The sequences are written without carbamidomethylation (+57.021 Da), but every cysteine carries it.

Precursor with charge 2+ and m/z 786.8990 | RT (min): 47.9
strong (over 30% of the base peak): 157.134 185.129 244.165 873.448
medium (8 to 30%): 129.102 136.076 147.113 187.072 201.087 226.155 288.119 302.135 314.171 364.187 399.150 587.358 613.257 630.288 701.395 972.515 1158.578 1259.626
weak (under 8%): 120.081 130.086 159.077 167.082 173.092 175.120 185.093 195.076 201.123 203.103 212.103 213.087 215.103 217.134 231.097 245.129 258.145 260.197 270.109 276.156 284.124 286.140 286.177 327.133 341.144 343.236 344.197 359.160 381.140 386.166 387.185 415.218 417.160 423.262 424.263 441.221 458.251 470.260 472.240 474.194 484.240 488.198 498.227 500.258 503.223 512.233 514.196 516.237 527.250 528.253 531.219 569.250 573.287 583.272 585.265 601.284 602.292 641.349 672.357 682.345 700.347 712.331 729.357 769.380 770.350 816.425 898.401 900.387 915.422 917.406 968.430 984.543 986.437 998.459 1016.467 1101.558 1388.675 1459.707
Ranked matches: {"IAETGEVGDNPFVPK": "99%"}
Mass error: +0.2 ppm | Bond coverage: 13 of 14 | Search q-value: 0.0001 | Measured neutral mass: 1571.783 Da | Residues the ladder does not order: P11-F12
Peak annotations: 147.113 [y1], 244.165 [y2], 343.236 [y3], 587.358 [y5], 701.395 [y6], 816.425 [y7], 873.448 [y8], 972.515 [y9], 1101.558 [y10], 1158.578 [y11], 1259.626 [y12], 1388.675 [y13], 1459.707 [y14], 185.129 [b2], 314.171 [b3], 415.218 [b4], 472.240 [b5], 601.284 [b6], 700.347 [b7], 986.437 [b10], 129.102 [y1-H2O], 130.086 [y1-NH3], 226.155 [y2-H2O], 583.272 [b6-H2O], 682.345 [b7-H2O], 968.430 [b10-H2O], 157.134 [a2], 286.177 [a3], 573.287 [a6], 672.357 [a7], 159.077 [int. TG], 173.092 [int. AE-CO], 187.072 [int. GE], 201.087 [int. AE], 203.103 [int. ET-CO], 212.103 [int. NP], 213.087 [int. ET-H2O], 217.134 [int. PF-CO], 231.097 [int. ET], 245.129 [int. PF], 270.109 [int. ETG-H2O], 284.124 [int. AET-H2O], 286.140 [int. GEV], 288.119 [int. ETG], 302.135 [int. AET], 344.197 [int. PFV], 386.166 [int. VGDN], 387.185 [int. TGEV], 417.160 [int. ETGE], 120.081 [immonium F]

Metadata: Sample conditions: organism: Metallosphaera javensis; material: whole cells; treatment: none (host monoculture). Protease for the digest: trypsin. Spectra were acquired by HCD fragmentation; the instrument was Orbitrap Exploris 480.